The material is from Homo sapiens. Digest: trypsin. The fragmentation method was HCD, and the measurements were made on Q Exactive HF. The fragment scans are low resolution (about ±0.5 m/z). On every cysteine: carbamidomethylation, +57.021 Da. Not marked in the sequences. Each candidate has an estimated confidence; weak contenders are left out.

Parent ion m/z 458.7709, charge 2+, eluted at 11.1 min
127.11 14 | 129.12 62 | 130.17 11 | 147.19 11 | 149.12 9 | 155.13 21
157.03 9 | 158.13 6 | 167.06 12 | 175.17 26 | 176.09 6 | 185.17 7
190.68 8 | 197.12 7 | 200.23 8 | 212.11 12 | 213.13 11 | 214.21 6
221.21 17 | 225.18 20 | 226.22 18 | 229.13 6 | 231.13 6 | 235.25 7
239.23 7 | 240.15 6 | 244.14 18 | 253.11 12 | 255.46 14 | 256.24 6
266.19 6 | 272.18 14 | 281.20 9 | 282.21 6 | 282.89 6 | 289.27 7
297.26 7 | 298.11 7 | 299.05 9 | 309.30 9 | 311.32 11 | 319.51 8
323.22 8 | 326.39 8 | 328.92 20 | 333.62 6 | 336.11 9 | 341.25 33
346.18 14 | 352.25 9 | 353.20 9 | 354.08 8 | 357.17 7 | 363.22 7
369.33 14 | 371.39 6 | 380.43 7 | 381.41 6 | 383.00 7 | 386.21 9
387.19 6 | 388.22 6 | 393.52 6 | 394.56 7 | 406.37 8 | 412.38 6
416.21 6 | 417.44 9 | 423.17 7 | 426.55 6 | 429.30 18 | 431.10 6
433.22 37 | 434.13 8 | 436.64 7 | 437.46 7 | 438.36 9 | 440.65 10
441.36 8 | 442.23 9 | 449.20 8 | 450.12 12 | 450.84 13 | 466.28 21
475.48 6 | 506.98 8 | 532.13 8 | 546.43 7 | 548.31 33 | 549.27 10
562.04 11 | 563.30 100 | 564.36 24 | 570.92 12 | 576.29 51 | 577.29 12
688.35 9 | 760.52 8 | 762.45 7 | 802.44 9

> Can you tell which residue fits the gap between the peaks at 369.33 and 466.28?
The gap comes to 96.95. The residue that fits is proline (P), residue mass 97.05.

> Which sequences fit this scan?
GPAKPPPPR (99%)

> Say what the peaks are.
127.11: a2
155.13: b2
175.17: y1
272.18: y2
346.18: y6++
352.25: y3-NH3
369.33: y3
433.22: b5-H2O
434.13: b5-H2O isotope
466.28: y4
548.31: b6
549.27: b6 isotope
563.30: y5
564.36: y5 isotope
762.45: y7

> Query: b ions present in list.
b2 and b6.

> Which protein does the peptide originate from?
Disintegrin and metalloproteinase domain-containing protein 15 (ADAM15, Q13444), residues 811 to 819.

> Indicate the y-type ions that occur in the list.
y1, y2, y3, y4, y5, y6 and y7.